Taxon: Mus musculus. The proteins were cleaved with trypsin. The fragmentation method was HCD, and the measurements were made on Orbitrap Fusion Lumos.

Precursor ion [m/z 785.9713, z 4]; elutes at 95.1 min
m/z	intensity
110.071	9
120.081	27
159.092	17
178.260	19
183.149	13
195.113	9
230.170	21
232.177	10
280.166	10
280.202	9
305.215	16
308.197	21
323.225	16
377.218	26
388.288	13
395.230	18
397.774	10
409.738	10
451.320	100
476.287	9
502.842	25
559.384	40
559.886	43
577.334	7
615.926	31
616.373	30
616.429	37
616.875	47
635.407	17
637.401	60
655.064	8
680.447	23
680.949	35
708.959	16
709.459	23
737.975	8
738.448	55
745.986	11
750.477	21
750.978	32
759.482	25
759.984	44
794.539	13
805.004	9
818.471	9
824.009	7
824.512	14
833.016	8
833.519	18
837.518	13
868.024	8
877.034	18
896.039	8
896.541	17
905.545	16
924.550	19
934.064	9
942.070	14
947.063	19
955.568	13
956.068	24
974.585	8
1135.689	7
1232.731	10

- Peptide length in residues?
  The peptide has 21 residues.

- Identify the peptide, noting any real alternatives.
  (tmtpro)-GK(tmtpro)PLILEGTFSGTPPISVTWK(tmtpro)
Confidence: confident

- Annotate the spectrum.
  * 451.320 = y1 +K(tmtpro)
* 637.401 = y2 +W
* 738.448 = y3 +T
* 837.518 = y4 +V
* 924.550 = y5 +S
* 616.373 = y8^2+ +PPI
* 794.539 = b2 +(tmtpro)-GK(tmtpro)
* 397.774 = b2^2+
* 502.842 = b4^2+ +PL
* 559.384 = b5^2+ +I
* 615.926 = b6^2+ +L
* 680.447 = b7^2+ +E
* 708.959 = b8^2+ +G
* 759.482 = b9^2+ +T
* 833.016 = b10^2+ +F
* 955.568 = b13^2+ +SGT
* 750.477 = b9-18^2+
* 824.009 = b10-18^2+
* 868.024 = b11-17^2+
* 896.039 = b12-18^2+
* 195.113 = int PP
* 308.197 = int PPI
* 395.230 = int PPIS
* 120.081 = imm F
* 159.092 = imm W
* 305.215 = whole tag
* 559.886 = b5^2+ iso1
* 616.429 = b6^2+ iso1
* 680.949 = b7^2+ iso1
* 709.459 = b8^2+ iso1
* 750.978 = b9-18^2+ iso1
* 759.984 = b9^2+ iso1
* 824.512 = b10-18^2+ iso1
* 896.541 = b12-18^2+ iso1
* 956.068 = b13^2+ iso1

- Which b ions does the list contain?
  b2, b4, b5, b6, b7, b8, b9, b10 and b13.

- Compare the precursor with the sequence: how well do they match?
  Error in ppm: +3.0 (calculated m/z 785.9689).